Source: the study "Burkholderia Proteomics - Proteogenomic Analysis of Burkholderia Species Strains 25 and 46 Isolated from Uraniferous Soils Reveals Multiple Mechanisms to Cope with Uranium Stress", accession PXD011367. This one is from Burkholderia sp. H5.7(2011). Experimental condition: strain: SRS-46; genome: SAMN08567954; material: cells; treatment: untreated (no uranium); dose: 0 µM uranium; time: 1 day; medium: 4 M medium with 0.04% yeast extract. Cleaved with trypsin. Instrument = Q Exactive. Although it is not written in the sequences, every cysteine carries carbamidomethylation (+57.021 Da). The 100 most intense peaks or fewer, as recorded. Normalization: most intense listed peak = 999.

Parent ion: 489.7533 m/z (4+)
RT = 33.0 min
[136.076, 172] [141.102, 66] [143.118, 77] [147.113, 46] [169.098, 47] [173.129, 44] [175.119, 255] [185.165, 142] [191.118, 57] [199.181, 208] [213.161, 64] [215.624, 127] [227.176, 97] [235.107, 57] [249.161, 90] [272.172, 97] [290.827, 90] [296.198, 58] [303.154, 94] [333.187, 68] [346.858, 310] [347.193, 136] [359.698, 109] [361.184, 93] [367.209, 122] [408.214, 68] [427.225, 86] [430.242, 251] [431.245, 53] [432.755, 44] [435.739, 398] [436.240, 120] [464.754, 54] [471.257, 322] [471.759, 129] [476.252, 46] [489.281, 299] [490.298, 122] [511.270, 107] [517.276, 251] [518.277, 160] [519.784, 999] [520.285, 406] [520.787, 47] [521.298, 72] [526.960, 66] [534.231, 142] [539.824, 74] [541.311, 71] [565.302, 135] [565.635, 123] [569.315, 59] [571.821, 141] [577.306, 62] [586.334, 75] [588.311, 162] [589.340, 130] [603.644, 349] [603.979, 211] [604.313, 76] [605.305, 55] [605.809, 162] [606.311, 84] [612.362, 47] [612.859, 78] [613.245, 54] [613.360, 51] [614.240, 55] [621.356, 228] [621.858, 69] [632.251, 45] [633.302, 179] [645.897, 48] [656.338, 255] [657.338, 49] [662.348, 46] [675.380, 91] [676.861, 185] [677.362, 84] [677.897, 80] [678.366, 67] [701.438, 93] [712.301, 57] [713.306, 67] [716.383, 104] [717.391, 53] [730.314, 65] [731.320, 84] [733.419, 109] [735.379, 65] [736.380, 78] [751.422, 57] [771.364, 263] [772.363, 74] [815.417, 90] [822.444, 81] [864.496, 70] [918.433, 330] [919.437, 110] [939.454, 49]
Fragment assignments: 175.119: y1 | 272.172: y2 | 733.419: y6 | 367.209: y6 2+ | 435.739: y7 2+ | 290.827: y7 3+ | 471.257: y8 2+ | 519.784: y9 2+ | 346.858: y9 3+ | 605.809: y11 2+ | 662.348: y12 2+ | 526.960: y14 3+ | 565.302: y15 3+ | 603.644: y16 3+ | 534.231: b4 | 633.302: b5 | 918.433: b8 | 569.315: y5-NH3 | 716.383: y6-NH3 | 427.225: y7-NH3 2+ | 511.270: y9-NH3 2+ | 235.107: a2 | 605.305: a5 | 141.102: PA-CO internal | 169.098: PA internal | 185.165: VI-CO internal | 213.161: VI internal | 347.193: y9 3+ 13C | 436.240: y7 2+ 13C | 471.759: y8 2+ 13C | 520.285: y9 2+ 13C | 520.787: y9 2+ 13C2 | 565.635: y15 3+ 13C | 603.979: y16 3+ 13C | 604.313: y16 3+ 13C2 | 606.311: y11 2+ 13C | 717.391: y6-NH3 13C | 919.437: b8 13C
Candidate: FDDRVIGDPAHFASRPR
Confidence in the match: 0.99
Modified residues: none
Molecular formula: C86H130N28O25
Error: +4.0 ppm
Explained intensity: 51%
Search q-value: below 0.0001
Residues whose order the peaks leave open: G7-D8, F12-R15